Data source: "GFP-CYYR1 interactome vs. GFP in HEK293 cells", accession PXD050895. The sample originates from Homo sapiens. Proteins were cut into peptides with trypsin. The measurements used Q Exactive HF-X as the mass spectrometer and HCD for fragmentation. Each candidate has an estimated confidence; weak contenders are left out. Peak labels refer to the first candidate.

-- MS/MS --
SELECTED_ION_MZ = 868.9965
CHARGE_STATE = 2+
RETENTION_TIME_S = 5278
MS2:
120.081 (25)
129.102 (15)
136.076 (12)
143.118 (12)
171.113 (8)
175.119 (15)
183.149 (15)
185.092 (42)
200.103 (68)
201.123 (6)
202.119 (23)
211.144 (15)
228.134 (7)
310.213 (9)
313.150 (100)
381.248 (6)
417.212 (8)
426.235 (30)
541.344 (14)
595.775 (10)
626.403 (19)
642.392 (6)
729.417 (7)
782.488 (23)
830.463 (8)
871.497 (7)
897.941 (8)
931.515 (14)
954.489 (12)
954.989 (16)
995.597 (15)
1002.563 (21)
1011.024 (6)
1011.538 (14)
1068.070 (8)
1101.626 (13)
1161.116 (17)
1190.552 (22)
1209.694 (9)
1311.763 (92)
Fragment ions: {"int VA-CO": 143.118, "int VA": 171.113, "y1": 175.119, "int IP-CO": 183.149, "b2": 185.092, "int AQ": 200.103, "int IP": 211.144, "int PIV": 310.213, "b3": 313.150, "int PIVA": 381.248, "b4": 426.235, "y5": 541.344, "y6": 642.392, "y7": 729.417, "y8": 830.463, "y9": 931.515, "y10": 1002.563, "y11": 1101.626, "y13": 1311.763}
ID: (ac)-AAQIPIVATTSTPGIVR
Est. probability: 0.99
PTMs: acetylation on the N-terminus | Chemical formula: C77H133N21O24 | Theoretical neutral mass: 1735.9832 Da | Error: -2.8 ppm | Intensity explained: 64% | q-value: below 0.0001 | From protein: INO80 complex subunit C (INO80C, Q6PI98) | Protein positions: 2-18 | Organism: Homo sapiens | Observed mass: 1735.978 Da | Order not shown by the fragments: A1-A2, P5-I6, P13-V16